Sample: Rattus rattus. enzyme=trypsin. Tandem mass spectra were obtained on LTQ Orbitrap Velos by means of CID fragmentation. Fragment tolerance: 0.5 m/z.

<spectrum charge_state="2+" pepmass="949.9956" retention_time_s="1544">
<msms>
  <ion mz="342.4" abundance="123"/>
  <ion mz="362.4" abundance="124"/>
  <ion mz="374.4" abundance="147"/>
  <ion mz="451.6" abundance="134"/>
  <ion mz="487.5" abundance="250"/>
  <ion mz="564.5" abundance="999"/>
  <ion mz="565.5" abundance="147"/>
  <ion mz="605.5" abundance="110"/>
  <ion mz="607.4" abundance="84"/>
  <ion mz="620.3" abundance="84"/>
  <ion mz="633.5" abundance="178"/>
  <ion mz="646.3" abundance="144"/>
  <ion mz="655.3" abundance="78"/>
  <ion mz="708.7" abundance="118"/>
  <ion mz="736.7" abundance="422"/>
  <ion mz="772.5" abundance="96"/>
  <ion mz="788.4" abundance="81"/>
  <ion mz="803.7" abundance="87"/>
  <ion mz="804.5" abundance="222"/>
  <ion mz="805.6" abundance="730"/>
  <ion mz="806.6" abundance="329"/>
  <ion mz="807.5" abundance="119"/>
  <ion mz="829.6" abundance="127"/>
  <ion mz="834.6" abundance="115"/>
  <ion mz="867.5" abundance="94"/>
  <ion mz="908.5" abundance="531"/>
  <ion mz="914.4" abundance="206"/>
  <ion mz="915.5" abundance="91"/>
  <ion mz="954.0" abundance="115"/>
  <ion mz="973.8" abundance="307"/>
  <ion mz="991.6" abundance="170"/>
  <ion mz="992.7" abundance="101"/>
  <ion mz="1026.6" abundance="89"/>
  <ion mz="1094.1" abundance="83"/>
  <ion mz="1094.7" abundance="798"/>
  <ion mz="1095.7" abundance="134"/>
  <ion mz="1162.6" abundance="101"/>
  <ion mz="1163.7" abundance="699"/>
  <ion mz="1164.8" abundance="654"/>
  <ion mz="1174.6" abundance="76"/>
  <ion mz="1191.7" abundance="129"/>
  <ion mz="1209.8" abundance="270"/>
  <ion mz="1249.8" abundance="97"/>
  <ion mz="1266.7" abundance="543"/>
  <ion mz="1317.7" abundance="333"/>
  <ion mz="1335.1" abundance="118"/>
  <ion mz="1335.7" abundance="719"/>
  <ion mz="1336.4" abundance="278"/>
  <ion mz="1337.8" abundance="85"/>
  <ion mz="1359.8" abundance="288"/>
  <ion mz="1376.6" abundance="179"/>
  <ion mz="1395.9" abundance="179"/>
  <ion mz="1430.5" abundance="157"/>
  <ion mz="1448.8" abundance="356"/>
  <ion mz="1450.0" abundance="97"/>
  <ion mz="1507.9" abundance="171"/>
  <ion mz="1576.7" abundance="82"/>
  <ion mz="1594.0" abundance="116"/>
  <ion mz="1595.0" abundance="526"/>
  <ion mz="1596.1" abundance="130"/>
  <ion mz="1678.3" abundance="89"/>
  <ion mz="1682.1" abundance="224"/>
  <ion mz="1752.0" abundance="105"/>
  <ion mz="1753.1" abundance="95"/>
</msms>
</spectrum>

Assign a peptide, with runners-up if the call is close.
1. [+304.2054]-SIQGDGEGDGDLK[+304.2054] | confident, 99%

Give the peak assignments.
mz,ion
564.5,y2+
736.7,y4+
908.5,y6+
1094.7,y8+
1209.8,y9+
1266.7,y10+
1507.9,y12+
633.5,b3+
805.6,b5+
991.6,b7+
1163.7,b9+
1335.7,b11+
1448.8,b12+
1191.7,y9-H2O+
487.5,b2-H2O+
1317.7,b11-H2O+
605.5,a3+
834.6,y5-NH3+ or a6+
565.5,y2+ isotope
806.6,b5+ isotope
992.7,b7+ isotope
1095.7,y8+ isotope
1450.0,b12+ isotope

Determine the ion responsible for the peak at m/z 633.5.
m/z 633.5, ion b3+, the first 3 residues (SIQ), charge 1+.

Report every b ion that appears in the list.
b3, b5, b7, b9, b11 and b12.